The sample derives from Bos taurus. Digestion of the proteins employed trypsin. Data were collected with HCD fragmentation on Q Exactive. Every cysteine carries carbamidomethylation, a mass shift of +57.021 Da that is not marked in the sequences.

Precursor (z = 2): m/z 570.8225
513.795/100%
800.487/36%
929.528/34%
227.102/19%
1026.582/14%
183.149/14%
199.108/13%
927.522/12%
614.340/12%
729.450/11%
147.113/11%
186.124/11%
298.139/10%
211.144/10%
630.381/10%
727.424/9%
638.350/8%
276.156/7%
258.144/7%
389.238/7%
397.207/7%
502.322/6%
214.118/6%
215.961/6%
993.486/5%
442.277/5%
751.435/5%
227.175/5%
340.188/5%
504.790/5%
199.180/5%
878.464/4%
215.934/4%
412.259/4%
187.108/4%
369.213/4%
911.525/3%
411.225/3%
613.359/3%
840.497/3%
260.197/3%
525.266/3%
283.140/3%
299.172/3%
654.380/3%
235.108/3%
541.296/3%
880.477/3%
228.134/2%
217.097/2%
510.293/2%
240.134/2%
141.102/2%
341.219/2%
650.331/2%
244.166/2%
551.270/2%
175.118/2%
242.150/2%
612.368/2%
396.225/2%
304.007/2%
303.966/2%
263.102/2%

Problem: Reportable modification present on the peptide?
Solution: No, nothing to report.

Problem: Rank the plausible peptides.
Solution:
1) NVSLLGDGPLR (confidence 99%)

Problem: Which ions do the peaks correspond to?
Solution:
y10++	513.795
y10	1026.582
y9	927.522
a2	186.124
y7	727.424
b4-NH3	397.207
b2	214.118
y4	442.277
y10-H2O++	504.790
y8	840.497
b3-H2O	283.140
b5-NH3	510.293
y1	175.118
b4-H2O	396.225
Likely also present: LPEAVQLIEK [z=2] - y1 147.113, b2 211.144, y2 276.156, b3 340.188, y3 389.238, b4 411.225, y4 502.322, y5 630.381, b6 638.350, y6 729.450, b7 751.435, y7 800.487, y8 929.528